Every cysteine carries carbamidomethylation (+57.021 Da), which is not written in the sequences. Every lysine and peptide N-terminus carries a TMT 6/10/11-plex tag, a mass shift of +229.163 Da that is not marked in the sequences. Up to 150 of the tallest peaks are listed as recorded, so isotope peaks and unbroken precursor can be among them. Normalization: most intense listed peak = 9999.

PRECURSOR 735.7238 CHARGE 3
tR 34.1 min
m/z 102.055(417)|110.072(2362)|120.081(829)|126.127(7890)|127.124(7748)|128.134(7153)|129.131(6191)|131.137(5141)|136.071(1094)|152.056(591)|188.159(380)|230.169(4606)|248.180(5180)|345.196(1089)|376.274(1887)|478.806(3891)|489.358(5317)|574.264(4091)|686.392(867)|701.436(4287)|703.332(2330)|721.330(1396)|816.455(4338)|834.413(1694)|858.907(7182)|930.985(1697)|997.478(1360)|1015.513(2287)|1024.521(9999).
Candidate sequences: {"DNDFIYHDRVPDLK": 0.99}
Chemical formula: C94[13C]8H155N23[15N]2O29
Monoisotopic mass: 2204.1632 Da
Precursor error: -6.2 ppm
Share of listed intensity explained: 80%
Bond coverage: 10 of 13
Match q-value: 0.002
Source protein: Programmed cell death 6-interacting protein (PDCD6IP, Q8WUM4)
Peak identities:
110.072: Imm-H
120.081: Imm-F
126.127: reporter
127.124: reporter
128.134: reporter
129.131: reporter
131.137: reporter
230.169: intact tag
345.196: b1
376.274: y1
478.806: y6 2+
489.358: y2
574.264: b3
701.436: y4
703.332: b9 2+
721.330: b4
816.455: y11 2+
834.413: b5
858.907: b12 2+
930.985: y13 2+
997.478: b6

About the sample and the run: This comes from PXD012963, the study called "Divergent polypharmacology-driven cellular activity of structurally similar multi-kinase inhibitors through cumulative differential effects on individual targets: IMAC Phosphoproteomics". Sample source (organism): Homo sapiens. Experimental condition: strain: NCI-H1155; material: cells; health: lung cancer cell line; dose: 1 µM; time: 3 h; extract: IMAC phosphopeptide enrichment; tmt channels: DMSO vehicle, foretinib, cabozantinib (duplicates each). Cleaved with trypsin. Instrument for these spectra: Q Exactive.